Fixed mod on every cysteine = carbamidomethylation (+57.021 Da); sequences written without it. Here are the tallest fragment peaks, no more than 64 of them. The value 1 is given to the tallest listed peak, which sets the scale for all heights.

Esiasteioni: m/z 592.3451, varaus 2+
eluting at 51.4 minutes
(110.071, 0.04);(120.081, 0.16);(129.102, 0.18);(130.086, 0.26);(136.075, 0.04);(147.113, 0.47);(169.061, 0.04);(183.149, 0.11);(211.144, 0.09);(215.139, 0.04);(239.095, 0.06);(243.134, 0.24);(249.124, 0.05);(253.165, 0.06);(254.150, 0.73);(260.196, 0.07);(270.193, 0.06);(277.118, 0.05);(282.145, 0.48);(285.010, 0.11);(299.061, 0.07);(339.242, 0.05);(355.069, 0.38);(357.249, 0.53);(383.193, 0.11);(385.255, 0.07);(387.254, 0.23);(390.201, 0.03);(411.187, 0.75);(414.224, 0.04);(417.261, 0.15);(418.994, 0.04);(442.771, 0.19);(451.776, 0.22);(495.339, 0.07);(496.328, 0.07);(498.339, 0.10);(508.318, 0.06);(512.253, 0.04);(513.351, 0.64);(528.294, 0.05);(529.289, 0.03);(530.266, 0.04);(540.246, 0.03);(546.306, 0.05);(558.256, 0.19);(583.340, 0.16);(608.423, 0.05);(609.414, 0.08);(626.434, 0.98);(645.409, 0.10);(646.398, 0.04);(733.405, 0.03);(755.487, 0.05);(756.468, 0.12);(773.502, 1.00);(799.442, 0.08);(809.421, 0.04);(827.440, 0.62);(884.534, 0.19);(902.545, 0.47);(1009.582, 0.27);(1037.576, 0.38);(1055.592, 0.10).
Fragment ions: 147.113 y1, 260.196 y2, 357.249 y3, 513.351 y4, 626.434 y5, 773.502 y6, 387.254 y6²⁺, 902.545 y7, 451.776 y7²⁺, 508.318 y8²⁺, 169.061 b2, 282.145 b3, 411.187 b4, 558.256 b5, 827.440 b7, 414.224 b7²⁺, 1037.576 b9, 129.102 y1-H2O, 130.086 y1-NH3, 495.339 y4-H2O, 496.328 y4-NH3, 609.414 y5-NH3, 884.534 y7-H2O, 442.771 y7-H2O²⁺, 540.246 b5-H2O, 254.150 a3, 383.193 a4, 799.442 a7, 1009.582 a9, 583.340 parent-H2O²⁺, 183.149 int PL-CO, 211.144 int PL, 215.139 int IE-CO, 243.134 int IE, 249.124 int EF-CO, 270.193 int LR, 277.118 int EF, 390.201 int IEF, 417.261 int FLR, 546.306 int EFLR, 120.081 immonium F
Peptide: (-17.03)-QGIEFLRPLK
Probability correct: 99%
Modifications: cyclisation to pyroglutamate on the N-terminus; Precursor error: -0.4 ppm; Cleavages seen: 8 of 9; From protein: Histidine ammonia-lyase (HAL, P42357); Species: Homo sapiens; Residues whose order the peaks leave open: Q1-G2

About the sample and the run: The specimen is from Homo sapiens. Fragmentation was done with HCD.